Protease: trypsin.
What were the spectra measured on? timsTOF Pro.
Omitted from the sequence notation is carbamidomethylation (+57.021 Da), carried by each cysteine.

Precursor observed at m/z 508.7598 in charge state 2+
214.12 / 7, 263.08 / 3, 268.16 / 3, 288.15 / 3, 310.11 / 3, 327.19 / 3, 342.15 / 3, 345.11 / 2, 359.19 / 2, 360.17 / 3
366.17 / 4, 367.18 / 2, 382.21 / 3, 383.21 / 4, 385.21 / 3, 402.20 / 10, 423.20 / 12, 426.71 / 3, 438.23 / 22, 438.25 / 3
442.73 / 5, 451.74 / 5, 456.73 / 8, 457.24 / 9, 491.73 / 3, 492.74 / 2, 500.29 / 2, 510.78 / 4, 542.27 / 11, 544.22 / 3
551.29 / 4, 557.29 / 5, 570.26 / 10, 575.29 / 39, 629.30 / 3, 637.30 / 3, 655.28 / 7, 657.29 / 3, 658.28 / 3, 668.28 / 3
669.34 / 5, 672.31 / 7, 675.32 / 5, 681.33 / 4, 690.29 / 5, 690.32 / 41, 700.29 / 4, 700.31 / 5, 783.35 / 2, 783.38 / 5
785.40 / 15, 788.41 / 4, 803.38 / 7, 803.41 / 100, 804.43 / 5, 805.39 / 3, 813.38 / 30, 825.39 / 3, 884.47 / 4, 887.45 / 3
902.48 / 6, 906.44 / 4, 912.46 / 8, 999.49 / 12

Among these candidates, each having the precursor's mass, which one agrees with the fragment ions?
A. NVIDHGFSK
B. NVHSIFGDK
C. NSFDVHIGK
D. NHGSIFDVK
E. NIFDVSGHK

A, which is NVIDHGFSK. Matched b and y ions by option: 10 for A, 6 for B, 4 for C, 3 for D and 2 for E.

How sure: confident
Annotation: 214.12 b2+ | 288.15 y5++ | 310.11 int(DHG) | 342.15 int(HGF) | 402.20 y7++ | 423.20 int(IDHG) | 438.23 y4+ | 442.73 y8-H2O++ | 451.74 y8++ | 557.29 y5-H2O+ | 575.29 y5+ | 672.31 y6-H2O+ | 690.32 y6+ | 783.38 b7+ | 785.40 y7-H2O+ | 803.41 y7+ | 884.47 y8-H2O+ | 902.48 y8+